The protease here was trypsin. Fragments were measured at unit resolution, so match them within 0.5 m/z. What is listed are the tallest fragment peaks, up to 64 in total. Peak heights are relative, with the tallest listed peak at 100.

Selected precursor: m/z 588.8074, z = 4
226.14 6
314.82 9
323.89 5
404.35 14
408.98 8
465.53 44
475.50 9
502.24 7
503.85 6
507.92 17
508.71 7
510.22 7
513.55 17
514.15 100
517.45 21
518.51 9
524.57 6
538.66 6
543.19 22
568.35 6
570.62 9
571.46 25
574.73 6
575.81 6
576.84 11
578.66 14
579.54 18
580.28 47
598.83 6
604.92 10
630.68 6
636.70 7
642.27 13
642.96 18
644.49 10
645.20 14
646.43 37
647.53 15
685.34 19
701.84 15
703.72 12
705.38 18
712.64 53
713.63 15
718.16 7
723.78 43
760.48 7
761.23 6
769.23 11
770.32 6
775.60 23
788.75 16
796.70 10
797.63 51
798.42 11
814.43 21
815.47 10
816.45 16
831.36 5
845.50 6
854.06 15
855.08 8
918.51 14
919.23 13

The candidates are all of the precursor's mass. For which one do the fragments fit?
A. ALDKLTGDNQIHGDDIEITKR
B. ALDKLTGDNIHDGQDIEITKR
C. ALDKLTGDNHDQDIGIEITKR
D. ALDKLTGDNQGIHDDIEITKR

C, that is, ALDKLTGDNHDQDIGIEITKR.

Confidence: very high, 99%
Peak annotations: y3+ at 404.35, y4+ at 517.45, y5+ at 646.43, y5++ at 323.89, y7+ at 816.45, y7++ at 408.98, y8++ at 465.53, y11++ at 644.49, y16+++ at 604.92, y18+++ at 685.34, y19+++ at 723.78, b6+ at 642.27, b8+ at 814.43, b13++ at 712.64, b14++ at 769.23, b15++ at 797.63, b16++ at 854.06, b17++ at 918.51, y4+ iso1 at 518.51, y5+ iso1 at 647.53, b8+ iso1 at 815.47